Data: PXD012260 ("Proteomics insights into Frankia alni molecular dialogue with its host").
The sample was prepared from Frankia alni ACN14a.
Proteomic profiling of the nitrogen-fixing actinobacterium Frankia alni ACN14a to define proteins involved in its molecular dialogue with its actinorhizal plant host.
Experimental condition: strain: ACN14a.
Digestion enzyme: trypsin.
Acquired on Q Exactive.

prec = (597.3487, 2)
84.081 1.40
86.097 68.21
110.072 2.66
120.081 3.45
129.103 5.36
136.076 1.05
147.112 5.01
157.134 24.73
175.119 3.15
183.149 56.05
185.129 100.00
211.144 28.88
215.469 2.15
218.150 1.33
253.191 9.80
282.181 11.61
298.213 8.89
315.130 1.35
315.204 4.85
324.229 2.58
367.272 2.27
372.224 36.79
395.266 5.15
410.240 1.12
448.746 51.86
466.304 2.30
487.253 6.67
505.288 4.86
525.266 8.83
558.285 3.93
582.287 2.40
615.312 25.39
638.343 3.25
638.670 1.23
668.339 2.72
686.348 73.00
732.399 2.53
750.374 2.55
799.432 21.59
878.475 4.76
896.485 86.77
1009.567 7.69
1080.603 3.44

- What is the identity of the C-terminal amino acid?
  It is lysine (K).

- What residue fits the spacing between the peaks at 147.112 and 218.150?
  The step is 71.038; alanine (A) has residue mass 71.037 and matches it.

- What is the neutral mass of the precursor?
  Computed: 1192.683 Da. Method: (m/z − 1.00728) × 2.

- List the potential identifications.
  IALPIAGADGPAK
Estimated probability: 99%

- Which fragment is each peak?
  m/z 84.081: immonium K-NH3
m/z 86.097: immonium L/I
m/z 129.103: y1-H2O
m/z 147.112: y1
m/z 157.134: a2
m/z 183.149: int LP-CO
m/z 185.129: b2
m/z 211.144: int LP
m/z 218.150: y2
m/z 282.181: int ALP
m/z 298.213: b3
m/z 315.130: int AGAD
m/z 315.204: y3
m/z 324.229: int LPI
m/z 367.272: a4
m/z 372.224: y4
m/z 395.266: b4
m/z 410.240: int PIAGA
m/z 448.746: y10^2
m/z 487.253: y5
m/z 505.288: y11^2
m/z 525.266: int PIAGAD
m/z 558.285: y6
m/z 615.312: y7
m/z 668.339: y8-H2O
m/z 686.348: y8
m/z 799.432: y9
m/z 878.475: y10-H2O
m/z 896.485: y10
m/z 1009.567: y11
m/z 1080.603: y12

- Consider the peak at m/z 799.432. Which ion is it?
  m/z 799.432 represents y9, namely the last 9 residues (IAGADGPAK), charge 1+.